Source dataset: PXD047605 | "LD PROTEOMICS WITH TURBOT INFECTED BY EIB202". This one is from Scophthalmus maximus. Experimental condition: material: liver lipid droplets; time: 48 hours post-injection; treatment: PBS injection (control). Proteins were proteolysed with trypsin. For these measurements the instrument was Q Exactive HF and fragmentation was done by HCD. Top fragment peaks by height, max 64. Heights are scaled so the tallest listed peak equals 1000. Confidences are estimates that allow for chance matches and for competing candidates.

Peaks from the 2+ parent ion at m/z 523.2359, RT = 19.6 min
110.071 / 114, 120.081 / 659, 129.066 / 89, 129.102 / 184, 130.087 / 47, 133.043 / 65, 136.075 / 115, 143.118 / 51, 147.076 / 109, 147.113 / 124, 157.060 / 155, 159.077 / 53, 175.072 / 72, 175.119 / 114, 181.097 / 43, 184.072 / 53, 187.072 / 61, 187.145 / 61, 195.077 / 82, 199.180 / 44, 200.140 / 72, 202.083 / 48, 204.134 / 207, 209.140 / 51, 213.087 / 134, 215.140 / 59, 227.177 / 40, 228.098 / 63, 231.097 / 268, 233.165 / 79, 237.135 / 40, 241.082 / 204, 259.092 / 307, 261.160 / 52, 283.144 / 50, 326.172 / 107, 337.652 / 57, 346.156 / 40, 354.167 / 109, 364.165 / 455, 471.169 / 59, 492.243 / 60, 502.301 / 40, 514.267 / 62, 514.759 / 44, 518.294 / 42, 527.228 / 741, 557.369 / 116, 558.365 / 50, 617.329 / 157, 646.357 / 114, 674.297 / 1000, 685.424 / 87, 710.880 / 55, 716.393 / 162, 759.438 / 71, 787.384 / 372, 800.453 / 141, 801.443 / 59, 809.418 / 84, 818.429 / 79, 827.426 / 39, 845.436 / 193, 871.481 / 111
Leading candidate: EEIFYC(cam)GK
Confidence in the match: 99%
PTMs: carbamidomethylation on C6
Molecular formula: C47H68N10O15S
Matched intensity: 59%
Bonds covered: 6 of 7
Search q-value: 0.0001
Precursor neutral mass: 1044.457 Da
Labelled peaks:
m/z 120.081: immonium F
m/z 129.102: y1-H2O
m/z 130.087: y1-NH3
m/z 133.043: immonium C(cam)
m/z 136.075: immonium Y
m/z 147.113: y1
m/z 204.134: y2
m/z 231.097: a2
m/z 233.165: int. IF-CO
m/z 241.082: b2-H2O
m/z 259.092: b2
m/z 261.160: int. IF
m/z 337.652: y5++
m/z 346.156: y3-H2O
m/z 354.167: b3-H2O
m/z 364.165: y3
m/z 471.169: int. FYC(cam)
m/z 527.228: y4
m/z 674.297: y5
m/z 787.384: y6